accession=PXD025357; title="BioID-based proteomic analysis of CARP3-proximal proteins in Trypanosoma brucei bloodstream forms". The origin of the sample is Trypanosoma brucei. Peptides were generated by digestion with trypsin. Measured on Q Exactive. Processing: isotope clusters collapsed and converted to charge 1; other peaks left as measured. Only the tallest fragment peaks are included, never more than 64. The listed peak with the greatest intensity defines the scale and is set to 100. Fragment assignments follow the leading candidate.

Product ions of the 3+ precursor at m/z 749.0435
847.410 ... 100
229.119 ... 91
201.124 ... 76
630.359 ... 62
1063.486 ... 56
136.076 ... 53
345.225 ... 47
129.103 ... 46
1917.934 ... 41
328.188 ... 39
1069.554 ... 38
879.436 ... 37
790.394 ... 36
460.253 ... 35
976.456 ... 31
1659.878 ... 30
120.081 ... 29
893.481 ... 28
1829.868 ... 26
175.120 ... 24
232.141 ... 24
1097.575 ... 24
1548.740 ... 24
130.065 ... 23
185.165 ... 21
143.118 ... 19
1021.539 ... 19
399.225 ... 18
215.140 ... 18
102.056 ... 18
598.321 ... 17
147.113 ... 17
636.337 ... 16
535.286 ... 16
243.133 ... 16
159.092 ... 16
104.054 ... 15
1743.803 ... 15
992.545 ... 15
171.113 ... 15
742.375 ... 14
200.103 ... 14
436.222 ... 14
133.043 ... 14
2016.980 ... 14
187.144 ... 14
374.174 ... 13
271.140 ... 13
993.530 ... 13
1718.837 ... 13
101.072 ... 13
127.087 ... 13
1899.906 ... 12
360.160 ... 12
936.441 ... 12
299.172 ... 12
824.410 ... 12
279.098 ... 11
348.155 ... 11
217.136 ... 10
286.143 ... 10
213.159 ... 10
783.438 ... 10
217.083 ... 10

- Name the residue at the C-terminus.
  Arginine (R)

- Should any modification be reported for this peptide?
  Yes. Mods: carbamidomethylation on C15.

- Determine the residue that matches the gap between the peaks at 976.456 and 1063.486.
  The distance between the peaks is 87.030, which fits the residue mass of serine (S), 87.032.

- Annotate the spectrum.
  101.072 -> imm Q | 102.056 -> imm E | 133.043 -> imm C(cam) | 143.118 -> VA-CO internal | 171.113 -> VA internal | 175.120 -> y1+ | 185.165 -> LV-CO internal | 200.103 -> AQ internal | 201.124 -> a2+ | 213.159 -> LV internal | 217.083 -> SE internal | 229.119 -> b2+ | 232.141 -> y2+ | 271.140 -> AQA internal | 286.143 -> GLD internal | 299.172 -> VAQ internal | 328.188 -> b3+ | 345.225 -> y3+ | 399.225 -> b4+ | 460.253 -> y4+ | 535.286 -> b10++ | 598.321 -> b6+ | 630.359 -> y6+ | 790.394 -> y7+ | 824.410 -> y15++ | 847.410 -> y8+ | 976.456 -> y9+ | 1063.486 -> y10+ | 1069.554 -> b10+ | 1548.740 -> y14+ | 1718.837 -> y16+ | 1829.868 -> y17-NH3+ | 1917.934 -> y18+

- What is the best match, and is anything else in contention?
  DLVAQAVKEDISEGC[+57.0215]GLDIGR
Certainty: confident

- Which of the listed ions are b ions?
  b2, b3, b4, b6 and b10.

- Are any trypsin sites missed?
  1, on the C-terminal side of K8.

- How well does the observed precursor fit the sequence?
  +1.4 ppm, based on a calculated m/z of 749.0425.

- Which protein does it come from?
  Flagellar attachment zone protein 1 conserved domain-containing protein (Tb09.160.1110, Q38FS6), residues 125 to 145.